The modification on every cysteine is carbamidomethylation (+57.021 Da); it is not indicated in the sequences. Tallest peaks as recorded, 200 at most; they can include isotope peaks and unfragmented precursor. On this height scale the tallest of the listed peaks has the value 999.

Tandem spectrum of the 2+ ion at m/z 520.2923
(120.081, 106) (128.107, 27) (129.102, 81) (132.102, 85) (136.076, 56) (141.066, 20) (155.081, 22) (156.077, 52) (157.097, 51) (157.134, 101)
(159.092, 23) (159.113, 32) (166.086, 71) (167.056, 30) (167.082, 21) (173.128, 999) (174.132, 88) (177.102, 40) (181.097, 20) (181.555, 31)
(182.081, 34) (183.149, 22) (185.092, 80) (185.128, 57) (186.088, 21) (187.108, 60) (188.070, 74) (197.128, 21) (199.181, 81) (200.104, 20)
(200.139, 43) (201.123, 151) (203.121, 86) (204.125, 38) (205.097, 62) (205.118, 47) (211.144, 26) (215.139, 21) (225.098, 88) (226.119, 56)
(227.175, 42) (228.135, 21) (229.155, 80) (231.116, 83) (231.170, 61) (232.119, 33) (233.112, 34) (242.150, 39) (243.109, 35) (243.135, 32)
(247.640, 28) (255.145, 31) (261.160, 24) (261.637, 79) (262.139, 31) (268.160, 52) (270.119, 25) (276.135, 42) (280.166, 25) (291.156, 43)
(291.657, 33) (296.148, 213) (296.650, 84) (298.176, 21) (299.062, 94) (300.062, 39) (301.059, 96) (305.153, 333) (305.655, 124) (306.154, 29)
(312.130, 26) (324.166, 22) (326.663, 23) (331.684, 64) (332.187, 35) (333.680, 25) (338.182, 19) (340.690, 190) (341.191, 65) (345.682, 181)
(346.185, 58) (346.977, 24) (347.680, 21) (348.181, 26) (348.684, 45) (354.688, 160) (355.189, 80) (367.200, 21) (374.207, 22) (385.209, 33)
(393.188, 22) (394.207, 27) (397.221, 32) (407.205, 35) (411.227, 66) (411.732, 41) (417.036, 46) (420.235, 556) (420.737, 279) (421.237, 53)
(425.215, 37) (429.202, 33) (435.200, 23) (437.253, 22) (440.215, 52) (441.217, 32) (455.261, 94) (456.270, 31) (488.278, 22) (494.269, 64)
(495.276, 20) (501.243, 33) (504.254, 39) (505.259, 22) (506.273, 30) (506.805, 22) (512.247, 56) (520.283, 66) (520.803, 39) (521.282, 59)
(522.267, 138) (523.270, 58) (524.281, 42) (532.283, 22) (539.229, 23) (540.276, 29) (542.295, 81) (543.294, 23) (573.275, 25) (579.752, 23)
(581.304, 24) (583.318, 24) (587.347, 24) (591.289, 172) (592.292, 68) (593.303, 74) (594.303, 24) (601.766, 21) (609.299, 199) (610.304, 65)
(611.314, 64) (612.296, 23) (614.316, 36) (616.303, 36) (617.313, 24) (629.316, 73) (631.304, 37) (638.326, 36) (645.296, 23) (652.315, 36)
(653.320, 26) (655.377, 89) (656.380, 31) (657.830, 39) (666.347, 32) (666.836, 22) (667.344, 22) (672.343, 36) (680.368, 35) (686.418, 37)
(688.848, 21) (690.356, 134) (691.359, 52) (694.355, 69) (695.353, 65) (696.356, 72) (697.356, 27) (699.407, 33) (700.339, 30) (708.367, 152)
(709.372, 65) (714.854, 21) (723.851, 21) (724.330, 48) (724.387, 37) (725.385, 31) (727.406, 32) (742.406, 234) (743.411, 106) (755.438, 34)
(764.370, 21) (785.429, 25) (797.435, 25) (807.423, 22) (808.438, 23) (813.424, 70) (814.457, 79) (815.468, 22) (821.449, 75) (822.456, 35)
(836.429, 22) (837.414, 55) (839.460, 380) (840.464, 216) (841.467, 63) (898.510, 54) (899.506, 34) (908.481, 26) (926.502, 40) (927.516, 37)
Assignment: SIPSLSHSVL
Reliability: about even
Runners-up: SIPSLSHSVI - about even
These differ only by I and L, which have the same mass.
Measured neutral mass: 1038.570 Da
Fragment matches (best match): {"173.13": "a2", "420.24": "y8++", "839.46": "y8", "420.74": "y8++ 13C", "742.41": "y7", "840.46": "y8 13C", "609.30": "internal-PSLSHS", "201.12": "b2", "522.27": "internal-PSLSH", "743.41": "y7 13C", "455.26": "y4", "655.38": "y6", "174.13": "a2 13C", "132.10": "y1", "542.30": "y5", "821.45": "y8-H2O", "411.23": "y8-H2O++", "610.30": "internal-PSLSHS 13C", "841.47": "y8 13C2", "231.17": "y2", "523.27": "internal-PSLSH 13C", "421.24": "y8++ 13C2", "524.28": "y5-H2O", "411.73": "y8-H2O++ 13C", "425.22": "internal-SLSH", "822.46": "y8-H2O 13C", "385.21": "b4", "656.38": "y6 13C", "306.15": "internal-HSV-H2O", "312.13": "internal-SHS", "908.48": "b9", "280.17": "b3-H2O", "543.29": "y5 13C", "324.17": "internal-HSV", "437.25": "y4-H2O", "298.18": "b3", "367.20": "b4-H2O", "338.18": "internal-LSH"}

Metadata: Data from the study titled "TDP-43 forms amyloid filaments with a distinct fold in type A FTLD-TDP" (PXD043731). Taxonomy: Homo sapiens. Protease: chymotrypsin. How were the spectra acquired? On Orbitrap Eclipse, using HCD.